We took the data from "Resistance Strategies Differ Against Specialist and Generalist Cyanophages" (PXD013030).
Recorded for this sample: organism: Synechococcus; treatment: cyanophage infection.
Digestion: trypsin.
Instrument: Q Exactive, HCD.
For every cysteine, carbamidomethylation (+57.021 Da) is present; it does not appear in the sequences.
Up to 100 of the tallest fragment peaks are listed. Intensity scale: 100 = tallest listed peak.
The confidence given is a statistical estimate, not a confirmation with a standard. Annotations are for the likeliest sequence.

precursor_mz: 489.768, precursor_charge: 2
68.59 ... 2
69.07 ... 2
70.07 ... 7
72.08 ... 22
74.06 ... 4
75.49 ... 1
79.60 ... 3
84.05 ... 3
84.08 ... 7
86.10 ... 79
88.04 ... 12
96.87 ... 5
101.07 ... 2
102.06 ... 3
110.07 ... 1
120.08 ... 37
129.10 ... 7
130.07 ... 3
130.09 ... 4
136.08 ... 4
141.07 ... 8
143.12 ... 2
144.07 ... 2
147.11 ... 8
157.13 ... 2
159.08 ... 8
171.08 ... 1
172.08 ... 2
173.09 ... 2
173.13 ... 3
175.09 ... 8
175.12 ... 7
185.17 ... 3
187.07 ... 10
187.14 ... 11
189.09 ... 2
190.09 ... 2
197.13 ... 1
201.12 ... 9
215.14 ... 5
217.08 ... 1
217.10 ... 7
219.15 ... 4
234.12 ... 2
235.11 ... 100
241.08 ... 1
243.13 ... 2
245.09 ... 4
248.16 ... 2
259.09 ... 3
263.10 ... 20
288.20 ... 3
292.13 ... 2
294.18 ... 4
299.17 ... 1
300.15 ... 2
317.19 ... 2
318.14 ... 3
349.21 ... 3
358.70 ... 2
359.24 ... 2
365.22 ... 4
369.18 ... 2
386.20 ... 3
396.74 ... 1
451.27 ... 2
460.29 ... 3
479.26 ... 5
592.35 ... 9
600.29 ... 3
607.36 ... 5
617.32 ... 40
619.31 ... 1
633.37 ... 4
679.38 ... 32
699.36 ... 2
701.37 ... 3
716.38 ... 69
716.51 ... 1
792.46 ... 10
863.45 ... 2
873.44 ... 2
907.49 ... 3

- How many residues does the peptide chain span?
  9 residues long.

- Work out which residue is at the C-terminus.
  K, that is, lysine.

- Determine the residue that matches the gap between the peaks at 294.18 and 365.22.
  It works out to 71.04, which fits alanine (A) (residue mass 71.04).

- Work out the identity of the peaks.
  y1 +K (147.11), y2 +F (294.18), y3 +A (365.22), y4 +N (479.26), y5 +L (592.35), y6 +S (679.38), y7 +I (792.46), y7++ (396.74), y8 +D (907.49), b2 +AD (187.07), b3 +I (300.15), y1-H2O (129.10), y1-NH3 (130.09), b4-H2O (369.18), a2 (159.08), int. LNA (299.17), int. SLNA (386.20), imm. K-NH3 (84.08), imm. L/I (86.10), imm. D (88.04), imm. F (120.08)

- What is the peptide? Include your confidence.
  {"ADISLNAFK": 0.99}

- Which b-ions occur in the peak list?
  b2 and b3.

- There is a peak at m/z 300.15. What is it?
  mz=300.15; ion=b3; description=the first 3 residues (ADI), charge 1+

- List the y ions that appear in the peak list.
  y1, y2, y3, y4, y5, y6, y7 and y8.

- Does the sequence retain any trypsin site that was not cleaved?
  None present.